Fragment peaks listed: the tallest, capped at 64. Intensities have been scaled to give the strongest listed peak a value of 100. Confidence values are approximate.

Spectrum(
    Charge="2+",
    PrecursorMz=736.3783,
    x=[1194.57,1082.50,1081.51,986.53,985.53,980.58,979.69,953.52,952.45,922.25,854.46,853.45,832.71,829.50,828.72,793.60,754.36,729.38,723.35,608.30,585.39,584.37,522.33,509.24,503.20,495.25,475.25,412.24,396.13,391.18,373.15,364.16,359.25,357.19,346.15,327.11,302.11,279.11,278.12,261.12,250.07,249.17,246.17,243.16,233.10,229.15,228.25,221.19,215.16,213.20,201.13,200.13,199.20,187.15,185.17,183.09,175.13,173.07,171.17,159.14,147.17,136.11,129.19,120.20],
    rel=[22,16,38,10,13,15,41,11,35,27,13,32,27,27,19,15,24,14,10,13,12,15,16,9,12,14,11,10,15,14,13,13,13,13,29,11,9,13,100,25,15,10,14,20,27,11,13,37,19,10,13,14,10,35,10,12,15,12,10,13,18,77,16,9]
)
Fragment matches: 147.17 y1; 246.17 y2; 359.25 y3; 522.33 y4; 754.36 y6; 853.45 y7; 952.45 y8; 1081.51 y9; 1194.57 y10; 278.12 b2; 391.18 b3; 129.19 y1-H2O; 228.25 y2-H2O; 261.12 b2-NH3; 373.15 b3-H2O; 503.20 b4-NH3; 250.07 a2; 854.46 y7 iso1; 953.52 y8 iso1; 1082.50 y9 iso1
Putative peptide: YNIEVVCEYIVK
Match confidence: near certain, 99%
Alternatives: none
Formula: C68H106N14O20S
Mass error: -0.5 ppm
Intensity explained: 37%
Measured neutral mass: 1470.742 Da
Stretches of unproven order: Y1-N2, C7-E8

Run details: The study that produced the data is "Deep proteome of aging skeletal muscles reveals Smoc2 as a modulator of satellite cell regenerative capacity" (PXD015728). Sample: Homo sapiens. The digest was prepared with trypsin. The instrument in this experiment was Orbitrap Fusion Lumos. The fragment scans are low resolution (about ±0.5 m/z).